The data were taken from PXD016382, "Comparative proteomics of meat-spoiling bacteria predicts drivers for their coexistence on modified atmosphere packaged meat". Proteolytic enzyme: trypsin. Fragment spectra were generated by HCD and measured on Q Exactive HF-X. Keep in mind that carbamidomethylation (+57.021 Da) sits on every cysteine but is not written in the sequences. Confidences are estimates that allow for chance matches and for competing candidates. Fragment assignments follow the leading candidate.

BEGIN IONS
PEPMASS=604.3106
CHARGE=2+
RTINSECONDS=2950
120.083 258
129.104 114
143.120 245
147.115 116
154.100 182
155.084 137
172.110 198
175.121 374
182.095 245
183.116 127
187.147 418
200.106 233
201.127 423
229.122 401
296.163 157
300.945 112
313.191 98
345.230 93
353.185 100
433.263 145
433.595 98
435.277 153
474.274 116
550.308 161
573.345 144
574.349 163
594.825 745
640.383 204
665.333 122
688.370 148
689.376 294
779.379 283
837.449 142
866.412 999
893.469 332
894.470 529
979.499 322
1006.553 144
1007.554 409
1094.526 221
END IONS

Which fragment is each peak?
120.083,imm(F)
175.121,y1
201.127,a2
229.122,b2
435.277,y3
550.308,y4
665.333,y5
779.379,y6
866.412,y7
979.499,y8
1094.526,y9

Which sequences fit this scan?
LDISNDDFIR 0.99
Further peaks fit a co-eluting peptide: QALGFDVEAVR (2+, m/z 602.83): b2 200.106, b3 313.191, y3 345.230, y4 474.274, y5 573.345, y6 688.370